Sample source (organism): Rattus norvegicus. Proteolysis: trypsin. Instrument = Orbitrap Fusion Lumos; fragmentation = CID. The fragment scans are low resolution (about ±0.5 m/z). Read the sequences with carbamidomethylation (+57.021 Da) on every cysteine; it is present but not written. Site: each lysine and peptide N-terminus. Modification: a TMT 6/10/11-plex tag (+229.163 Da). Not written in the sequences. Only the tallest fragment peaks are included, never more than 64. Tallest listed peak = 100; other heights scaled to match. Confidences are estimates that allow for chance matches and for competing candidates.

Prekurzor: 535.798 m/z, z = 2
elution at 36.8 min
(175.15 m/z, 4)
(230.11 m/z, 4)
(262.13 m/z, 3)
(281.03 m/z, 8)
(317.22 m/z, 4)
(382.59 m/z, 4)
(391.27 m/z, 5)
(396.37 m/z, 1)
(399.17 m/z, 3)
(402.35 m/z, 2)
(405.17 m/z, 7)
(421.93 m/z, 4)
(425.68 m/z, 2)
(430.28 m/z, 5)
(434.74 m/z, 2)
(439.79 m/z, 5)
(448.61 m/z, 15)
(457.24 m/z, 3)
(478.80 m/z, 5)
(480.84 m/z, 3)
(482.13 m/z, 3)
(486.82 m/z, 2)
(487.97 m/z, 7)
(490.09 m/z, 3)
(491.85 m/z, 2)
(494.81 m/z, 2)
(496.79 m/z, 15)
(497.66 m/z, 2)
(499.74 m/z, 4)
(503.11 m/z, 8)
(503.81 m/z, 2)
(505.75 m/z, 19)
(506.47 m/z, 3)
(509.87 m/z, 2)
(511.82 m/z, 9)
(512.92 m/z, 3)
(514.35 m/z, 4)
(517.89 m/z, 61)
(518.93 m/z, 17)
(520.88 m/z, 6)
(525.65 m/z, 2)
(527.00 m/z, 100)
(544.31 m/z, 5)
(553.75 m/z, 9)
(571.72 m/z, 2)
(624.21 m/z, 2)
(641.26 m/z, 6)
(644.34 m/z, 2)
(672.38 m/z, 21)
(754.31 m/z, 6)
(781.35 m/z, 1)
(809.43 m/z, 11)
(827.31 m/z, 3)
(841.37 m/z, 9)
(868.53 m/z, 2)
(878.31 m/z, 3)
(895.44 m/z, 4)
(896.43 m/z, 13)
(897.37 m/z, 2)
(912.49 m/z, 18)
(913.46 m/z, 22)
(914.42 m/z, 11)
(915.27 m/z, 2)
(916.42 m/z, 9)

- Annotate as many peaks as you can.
  175.15 -> y1; 262.13 -> y2; 317.22 -> b1; 399.17 -> y3; 430.28 -> b2; 448.61 -> b6(2+); 527.00 -> parent-18(2+); 544.31 -> b3; 641.26 -> y5; 672.38 -> b4; 754.31 -> y6; 809.43 -> b5; 896.43 -> b6; 897.37 -> b6 iso1

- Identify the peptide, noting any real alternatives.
  SLNQHSR
Certainty: 0.99